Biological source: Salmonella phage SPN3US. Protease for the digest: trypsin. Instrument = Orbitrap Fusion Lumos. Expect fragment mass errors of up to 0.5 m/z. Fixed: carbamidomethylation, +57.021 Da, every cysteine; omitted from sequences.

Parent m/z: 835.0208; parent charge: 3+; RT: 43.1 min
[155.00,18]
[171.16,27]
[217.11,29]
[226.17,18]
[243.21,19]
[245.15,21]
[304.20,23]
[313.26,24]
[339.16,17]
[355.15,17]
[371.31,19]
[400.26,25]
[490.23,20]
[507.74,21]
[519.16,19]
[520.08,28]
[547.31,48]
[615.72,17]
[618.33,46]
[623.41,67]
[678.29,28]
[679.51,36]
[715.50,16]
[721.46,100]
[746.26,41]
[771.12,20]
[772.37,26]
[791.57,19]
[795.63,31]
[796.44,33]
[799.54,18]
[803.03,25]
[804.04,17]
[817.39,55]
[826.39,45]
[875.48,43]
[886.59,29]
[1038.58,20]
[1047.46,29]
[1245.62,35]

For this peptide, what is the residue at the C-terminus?
R, arginine.

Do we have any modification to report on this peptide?
No, nothing to report.

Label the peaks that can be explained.
623.41 -> y12 2+ | 547.31 -> y5 | 618.33 -> y6 | 875.48 -> y8 | 746.26 -> y7 | 1245.62 -> y12 | 1047.46 -> y10 | 217.11 -> a2 or y3 2+ | 678.29 -> b13 2+ or y13-H2O 2+ | 304.20 -> y2 | 245.15 -> b2 | 490.23 -> y4

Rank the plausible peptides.
DEPSQSSDLGNQPTGDEQAGGEER
Confidence: 0.99

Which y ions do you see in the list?
y2, y4, y5, y6, y7, y8, y10 and y12.

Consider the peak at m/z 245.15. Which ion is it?
For m/z 245.15, the assignment is b2: the first 2 residues (DE), charge 1+.